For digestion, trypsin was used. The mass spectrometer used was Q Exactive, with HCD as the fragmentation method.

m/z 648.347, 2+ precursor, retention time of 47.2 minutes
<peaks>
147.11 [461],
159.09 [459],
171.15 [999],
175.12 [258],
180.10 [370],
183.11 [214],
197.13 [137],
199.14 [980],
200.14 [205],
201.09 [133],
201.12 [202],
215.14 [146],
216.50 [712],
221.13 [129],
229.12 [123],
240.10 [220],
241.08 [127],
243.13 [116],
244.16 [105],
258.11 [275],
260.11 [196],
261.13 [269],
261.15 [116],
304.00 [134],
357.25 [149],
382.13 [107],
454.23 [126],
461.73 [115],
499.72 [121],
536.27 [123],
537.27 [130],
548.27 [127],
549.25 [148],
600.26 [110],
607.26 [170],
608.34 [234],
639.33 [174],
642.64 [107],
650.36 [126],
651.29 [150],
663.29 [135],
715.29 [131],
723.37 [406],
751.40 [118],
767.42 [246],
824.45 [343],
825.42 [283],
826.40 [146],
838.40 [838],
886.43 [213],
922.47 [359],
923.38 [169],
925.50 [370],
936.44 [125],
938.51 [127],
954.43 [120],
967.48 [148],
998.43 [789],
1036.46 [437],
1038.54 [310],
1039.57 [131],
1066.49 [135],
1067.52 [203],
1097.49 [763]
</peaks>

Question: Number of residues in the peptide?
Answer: 12 residues in total.

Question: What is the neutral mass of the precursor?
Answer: Take the m/z, subtract 1.00728, multiply what remains by 2, and you get 1294.679 Da.

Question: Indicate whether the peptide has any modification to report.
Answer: No, there is none to report.

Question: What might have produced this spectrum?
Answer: {"EQITGPPESPIK": "99%"}

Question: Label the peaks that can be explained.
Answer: y_1 147.11, b_7 723.37, y_9 925.50, y_8 824.45, b_2 258.11, y_7 767.42, b_2-H2O 240.10, y_3 357.25, b_2-NH3 241.08, b_4-H2O 454.23
Further peaks fit a co-eluting peptide: LM[+15.9949]IEMDGTENK, charge 2, m/z 648.79; its peaks: b_2 261.13, y_2 261.15, y_5 548.27, y_6 663.29, y_8 923.38, y_9 1036.46